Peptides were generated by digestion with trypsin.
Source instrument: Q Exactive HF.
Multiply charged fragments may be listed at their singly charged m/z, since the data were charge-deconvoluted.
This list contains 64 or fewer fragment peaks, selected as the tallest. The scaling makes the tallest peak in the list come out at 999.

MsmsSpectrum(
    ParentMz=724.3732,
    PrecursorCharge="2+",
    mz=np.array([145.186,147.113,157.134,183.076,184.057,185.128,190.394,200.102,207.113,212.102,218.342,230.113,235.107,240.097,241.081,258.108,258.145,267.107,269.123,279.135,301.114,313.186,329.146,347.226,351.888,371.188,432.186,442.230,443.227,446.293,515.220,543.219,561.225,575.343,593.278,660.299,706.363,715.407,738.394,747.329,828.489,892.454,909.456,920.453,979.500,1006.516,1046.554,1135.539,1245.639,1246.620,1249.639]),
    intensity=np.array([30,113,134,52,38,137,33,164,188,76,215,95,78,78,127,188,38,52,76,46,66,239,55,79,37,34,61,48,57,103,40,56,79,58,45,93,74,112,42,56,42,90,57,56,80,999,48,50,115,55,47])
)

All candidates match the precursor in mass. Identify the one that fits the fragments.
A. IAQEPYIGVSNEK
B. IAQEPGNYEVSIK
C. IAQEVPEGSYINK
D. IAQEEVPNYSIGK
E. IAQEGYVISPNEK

B fits best. Matched b and y ions per candidate: 6 for A, 10 for B, 5 for C, 5 for D and 5 for E.

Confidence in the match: almost certain, 99%
Assigned peaks:
147.113 → y1
347.226 → y3
446.293 → y4
575.343 → y5
738.394 → y6
909.456 → y8
1006.516 → y9
185.128 → b2
313.186 → b3
442.230 → b4
892.454 → y8-NH3
157.134 → a2
200.102 → AQ internal
230.113 → QE-CO internal
240.097 → QE-H2O internal
258.108 → QE internal
269.123 → PGN internal
329.146 → AQE internal
432.186 → PGNY internal
561.225 → PGNYE internal
660.299 → PGNYEV internal